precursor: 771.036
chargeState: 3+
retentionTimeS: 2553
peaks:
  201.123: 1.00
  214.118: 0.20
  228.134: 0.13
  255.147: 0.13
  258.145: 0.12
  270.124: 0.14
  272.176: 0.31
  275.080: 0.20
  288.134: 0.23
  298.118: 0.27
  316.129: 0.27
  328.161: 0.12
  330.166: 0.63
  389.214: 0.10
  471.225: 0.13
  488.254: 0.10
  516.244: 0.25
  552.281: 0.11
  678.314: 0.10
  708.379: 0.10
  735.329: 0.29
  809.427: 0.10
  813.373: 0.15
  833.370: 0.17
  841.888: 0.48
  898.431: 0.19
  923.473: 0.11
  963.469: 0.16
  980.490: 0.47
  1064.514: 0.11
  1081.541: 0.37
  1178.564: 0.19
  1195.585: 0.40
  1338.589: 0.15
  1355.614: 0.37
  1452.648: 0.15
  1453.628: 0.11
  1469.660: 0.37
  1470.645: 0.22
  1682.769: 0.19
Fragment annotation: 389.214 (y3) | 552.281 (y4) | 813.373 (y14 2+) | 1682.769 (y15) | 841.888 (y15 2+) | 898.431 (y16 2+) | 201.123 (b2) | 330.166 (b3) | 516.244 (b4) | 258.145 (y2-NH3) | 833.370 (y15-NH3 2+) | 228.134 (internal-IGG)
Candidate sequences:
1. SLEWIGGIFPNNGD(cam)TTYNQK (doubtful, 35%)
Precursor neutral mass: 2310.086 Da

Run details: Cleaved with trypsin. Spectra were recorded on Q Exactive using HCD fragmentation.